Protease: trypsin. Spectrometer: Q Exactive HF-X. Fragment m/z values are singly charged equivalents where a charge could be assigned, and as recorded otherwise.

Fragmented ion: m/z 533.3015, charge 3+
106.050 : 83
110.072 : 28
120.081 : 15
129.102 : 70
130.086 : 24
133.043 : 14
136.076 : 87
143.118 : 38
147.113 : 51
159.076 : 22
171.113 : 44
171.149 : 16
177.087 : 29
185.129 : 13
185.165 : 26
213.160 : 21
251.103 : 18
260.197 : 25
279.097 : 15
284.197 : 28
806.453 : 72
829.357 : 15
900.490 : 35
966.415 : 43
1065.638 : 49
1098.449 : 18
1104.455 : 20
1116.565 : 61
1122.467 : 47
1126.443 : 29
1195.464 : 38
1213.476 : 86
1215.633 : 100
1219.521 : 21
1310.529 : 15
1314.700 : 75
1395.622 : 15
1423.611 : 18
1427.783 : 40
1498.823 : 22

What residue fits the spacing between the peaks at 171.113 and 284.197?
The two peaks differ by 113.084; this matches leucine or isoleucine (L/I), residue mass 113.084.

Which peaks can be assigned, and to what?
m/z 147.113: y1+ +K
m/z 900.490: y8+
m/z 1116.565: y10+ +TD
m/z 1215.633: y11+ +V
m/z 1314.700: y12+ +V
m/z 1427.783: y13+ +I
m/z 1498.823: y14+ +A
m/z 171.113: b2+ +VA
m/z 284.197: b3+ +I
m/z 129.102: y1-H2O+
m/z 130.086: y1-NH3+
m/z 143.118: a2+

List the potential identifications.
VAIVVTDGRPQDTVK
Reliability: almost certain, 99%
Close rivals: none

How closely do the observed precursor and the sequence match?
Error -0.5 ppm vs. calculated m/z 533.3018.

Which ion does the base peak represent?
The m/z 1215.633 peak is y11+, meaning the last 11 residues (VTDGRPQDTVK), charge 1+.

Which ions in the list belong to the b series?
b2 and b3.

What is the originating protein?
Matrilin-1 (matn1.L, Q7SYT5), residues 145 to 159.